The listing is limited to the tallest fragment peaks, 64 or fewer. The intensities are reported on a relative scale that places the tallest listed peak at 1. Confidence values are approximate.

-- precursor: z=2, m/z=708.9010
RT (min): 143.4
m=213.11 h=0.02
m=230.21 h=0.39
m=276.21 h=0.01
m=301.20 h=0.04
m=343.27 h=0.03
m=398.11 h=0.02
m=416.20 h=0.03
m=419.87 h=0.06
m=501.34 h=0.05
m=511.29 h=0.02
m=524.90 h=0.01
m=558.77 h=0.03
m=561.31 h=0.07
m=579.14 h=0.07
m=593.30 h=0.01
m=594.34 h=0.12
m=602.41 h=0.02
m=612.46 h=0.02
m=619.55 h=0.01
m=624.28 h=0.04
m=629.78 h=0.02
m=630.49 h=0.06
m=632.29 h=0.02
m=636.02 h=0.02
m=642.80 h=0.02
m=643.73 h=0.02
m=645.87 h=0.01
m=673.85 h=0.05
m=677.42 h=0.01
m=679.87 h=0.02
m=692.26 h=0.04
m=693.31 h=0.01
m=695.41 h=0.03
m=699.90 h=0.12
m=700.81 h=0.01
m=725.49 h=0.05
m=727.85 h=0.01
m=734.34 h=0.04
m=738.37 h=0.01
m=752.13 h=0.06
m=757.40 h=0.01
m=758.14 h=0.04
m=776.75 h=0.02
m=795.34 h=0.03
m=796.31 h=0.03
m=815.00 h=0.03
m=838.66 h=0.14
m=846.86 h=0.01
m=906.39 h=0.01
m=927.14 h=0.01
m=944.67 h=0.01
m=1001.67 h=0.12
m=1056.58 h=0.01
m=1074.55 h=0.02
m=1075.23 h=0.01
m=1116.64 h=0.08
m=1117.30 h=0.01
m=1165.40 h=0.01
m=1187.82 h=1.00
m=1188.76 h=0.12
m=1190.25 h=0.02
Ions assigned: 230.21 -> y2+ +PN, 301.20 -> y3+ +A, 416.20 -> y4+ +D, 579.14 -> y5+ +Y, 692.26 -> y6+ +L, 343.27 -> b1+ +[TMT6plex]-L, 725.49 -> b5+, 838.66 -> b6+ +L, 1001.67 -> b7+ +Y, 1116.64 -> b8+ +D, 1187.82 -> b9+ +A, 561.31 -> y5-H2O+, 594.34 -> b4-H2O+, 699.90 -> parent-H2O++, 693.31 -> y6+ isotope, 1188.76 -> b9+ isotope
Possible peptides:
1. [TMT6plex]-LPATLLYDAPN (prob. 99%)
PTMs: a TMT 6/10/11-plex tag on the N-terminus
Calculated monoisotopic mass: 1415.7863 Da
Mass error: +0.8 ppm
Neutral mass: 1415.787 Da

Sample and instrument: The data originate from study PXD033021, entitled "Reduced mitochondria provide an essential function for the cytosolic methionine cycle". Organism(s): Paratrimastix pyriformis. enzyme=trypsin. The mass spectrometer used was Orbitrap Fusion, with CID as the fragmentation method. MS2 resolution: low (0.5 m/z tolerance).